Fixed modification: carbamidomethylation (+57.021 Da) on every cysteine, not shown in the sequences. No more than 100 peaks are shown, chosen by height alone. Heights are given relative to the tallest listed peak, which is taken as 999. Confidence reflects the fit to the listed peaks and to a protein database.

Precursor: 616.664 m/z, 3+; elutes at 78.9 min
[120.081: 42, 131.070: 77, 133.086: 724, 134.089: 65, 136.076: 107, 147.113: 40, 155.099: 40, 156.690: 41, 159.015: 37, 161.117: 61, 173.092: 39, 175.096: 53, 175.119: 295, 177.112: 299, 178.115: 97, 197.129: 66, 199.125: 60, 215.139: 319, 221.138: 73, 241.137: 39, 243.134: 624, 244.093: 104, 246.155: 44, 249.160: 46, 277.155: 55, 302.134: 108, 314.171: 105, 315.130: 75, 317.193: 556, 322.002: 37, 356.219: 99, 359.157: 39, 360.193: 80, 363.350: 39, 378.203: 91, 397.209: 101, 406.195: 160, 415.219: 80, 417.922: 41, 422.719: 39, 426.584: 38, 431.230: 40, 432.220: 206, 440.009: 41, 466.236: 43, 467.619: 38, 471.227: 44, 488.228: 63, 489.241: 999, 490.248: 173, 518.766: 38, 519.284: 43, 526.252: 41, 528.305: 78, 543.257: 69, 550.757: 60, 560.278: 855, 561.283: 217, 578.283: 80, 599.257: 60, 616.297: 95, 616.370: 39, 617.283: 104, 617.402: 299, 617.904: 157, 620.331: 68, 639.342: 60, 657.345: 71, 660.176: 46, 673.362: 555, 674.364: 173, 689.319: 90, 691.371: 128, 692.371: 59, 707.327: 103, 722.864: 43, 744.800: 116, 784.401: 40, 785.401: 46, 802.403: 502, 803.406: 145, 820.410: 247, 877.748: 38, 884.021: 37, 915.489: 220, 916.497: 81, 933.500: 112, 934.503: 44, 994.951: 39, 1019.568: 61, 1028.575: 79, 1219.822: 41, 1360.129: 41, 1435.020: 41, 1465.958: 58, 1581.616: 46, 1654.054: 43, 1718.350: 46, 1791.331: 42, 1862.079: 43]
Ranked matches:
#1 LEYLTAEILELAGN(deam)AAR (99%)
Calculated mass: 1846.9676 Da
Bonds covered: 15 of 16
Annotated peaks: 175.119 y(1) | 246.155 y(2) | 317.193 y(3) | 432.220 y(4) | 489.241 y(5) | 560.278 y(6) | 673.362 y(7) | 802.403 y(8) | 915.489 y(9) | 1028.575 y(10) | 243.134 b(2) | 406.195 b(3) | 519.284 b(4) | 620.331 b(5) | 691.371 b(6) | 820.410 b(7) | 933.500 b(8) | 543.257 y(6)-NH3 | 784.401 y(8)-H2O | 215.139 a(2) | 378.203 a(3) | 173.092 internal TA | 244.093 internal AGN(deam) | 249.160 internal YL-CO | 277.155 internal YL | 302.134 internal TAE | 314.171 internal AEI | 315.130 internal AGN(deam)A | 356.219 internal EIL | 415.219 internal LTAE | 136.076 immonium Y | 490.248 y(5)+i | 561.283 y(6)+i | 674.364 y(7)+i | 692.371 b(6)+i | 803.406 y(8)+i | 916.497 y(9)+i | 934.503 b(8)+i

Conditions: Taxonomy: Homo sapiens. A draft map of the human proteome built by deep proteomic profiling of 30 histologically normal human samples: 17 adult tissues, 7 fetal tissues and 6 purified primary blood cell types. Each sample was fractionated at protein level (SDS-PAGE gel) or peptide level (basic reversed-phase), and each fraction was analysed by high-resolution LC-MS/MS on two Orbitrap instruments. The data were collected using HCD fragmentation.